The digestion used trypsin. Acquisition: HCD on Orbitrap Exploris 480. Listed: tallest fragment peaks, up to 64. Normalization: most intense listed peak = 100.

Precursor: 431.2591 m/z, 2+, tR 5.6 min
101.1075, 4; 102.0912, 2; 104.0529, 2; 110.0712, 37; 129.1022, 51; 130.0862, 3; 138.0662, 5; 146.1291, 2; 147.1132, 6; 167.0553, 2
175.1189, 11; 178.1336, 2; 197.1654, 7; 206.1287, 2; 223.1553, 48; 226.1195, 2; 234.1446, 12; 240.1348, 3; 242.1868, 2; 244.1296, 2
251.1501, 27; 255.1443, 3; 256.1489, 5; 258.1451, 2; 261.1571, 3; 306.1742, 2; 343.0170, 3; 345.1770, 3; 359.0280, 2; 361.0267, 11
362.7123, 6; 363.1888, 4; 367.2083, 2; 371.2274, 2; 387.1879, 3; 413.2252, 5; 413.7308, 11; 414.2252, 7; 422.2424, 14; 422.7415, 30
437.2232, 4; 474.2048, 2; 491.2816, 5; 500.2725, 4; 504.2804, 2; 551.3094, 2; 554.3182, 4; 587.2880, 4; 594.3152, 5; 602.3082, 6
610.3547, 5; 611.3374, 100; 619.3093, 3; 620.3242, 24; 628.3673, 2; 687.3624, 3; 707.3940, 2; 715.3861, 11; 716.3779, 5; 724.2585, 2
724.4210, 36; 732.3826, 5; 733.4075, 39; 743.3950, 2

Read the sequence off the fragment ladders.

Charge 2+ and m/z 431.2591 put the neutral mass of the precursor at 860.504 Da.

Beginning at water plus a proton (19.018), read the y ions from the C-terminus:
y1 147.1132: +128.0954 = K
y2 234.1446: +87.0314 = S
y3 363.1888: +129.0442 = E
y4 491.2816: +128.0928 = K
y5 620.3242: +129.0426 = E
y6 733.4075: +113.0833 = L/I
Step from the last y ion to MH+: 128.10 = K

b ladder, starting at 1.007 for a proton, read from the N-terminus:
b2 242.1868: +241.1795 = perhaps K + L/I (order unknown)
b3 371.2274: +129.0406 = E
b5 628.3673: +257.1399 = perhaps E + K, or R + T (order unknown)
From the end of the b ladder to the whole peptide (MH+, less water): 215.13 = perhaps K + S (order unknown)

The matched sequence, KIEKESK, has a theoretical mass of 860.497 Da. The steps do not tell L from I, so the letters chosen there are not shown by the ladders.

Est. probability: 90%
Explained peaks: b5-17 611.3374, y1-18 129.1022, y6 733.4075, prec-17^2 422.7415, y5 620.3242, y2 234.1446, y5-18 602.3082, y1 147.1132, y6-17 716.3779, y4 491.2816, b5-18 610.3547, int. IEKE 500.2725, a1 101.1075, y3 363.1888, int. EKE 387.1879, y3-18 345.1770, int. EK-18 240.1348, y1-17 130.0862, y6^2 367.2083, b5 628.3673, b2 242.1868, b3 371.2274, int. EK 258.1451, b5-17^2 306.1742